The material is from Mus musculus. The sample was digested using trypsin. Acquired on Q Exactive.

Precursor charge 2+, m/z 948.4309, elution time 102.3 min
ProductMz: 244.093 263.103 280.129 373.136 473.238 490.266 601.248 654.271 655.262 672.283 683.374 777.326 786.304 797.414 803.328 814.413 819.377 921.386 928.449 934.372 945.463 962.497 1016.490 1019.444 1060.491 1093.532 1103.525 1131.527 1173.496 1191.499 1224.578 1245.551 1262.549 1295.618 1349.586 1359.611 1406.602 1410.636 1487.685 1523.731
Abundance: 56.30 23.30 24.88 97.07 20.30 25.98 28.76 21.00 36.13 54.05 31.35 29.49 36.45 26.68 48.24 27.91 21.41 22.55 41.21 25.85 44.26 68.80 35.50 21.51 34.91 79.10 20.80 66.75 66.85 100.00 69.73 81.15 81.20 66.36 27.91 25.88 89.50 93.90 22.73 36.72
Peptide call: NEELDAMMKEASGPINF
Certainty: 0.99
Precursor mass error: +1.7 ppm; Matched intensity: 72%; Bond coverage: 12 of 16; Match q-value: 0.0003; Peptide ends: one end was not made by the enzyme
Interpreted peaks: [(1191.499, "b10"), (373.136, "b3"), (1410.636, "y13"), (1406.602, "b13"), (1262.549, "b11"), (1093.532, "y10"), (1224.578, "y11"), (962.497, "y9"), (1173.496, "b10-H2O"), (1295.618, "y12"), (244.093, "b2"), (672.283, "b6"), (803.328, "b7"), (945.463, "y9-NH3"), (1523.731, "y14"), (786.304, "b7-NH3"), (655.262, "b6-NH3"), (601.248, "b5"), (1349.586, "b12"), (490.266, "y4"), (934.372, "b8"), (280.129, "y2"), (263.103, "y2-NH3"), (654.271, "b6-H2O"), (473.238, "y4-NH3")]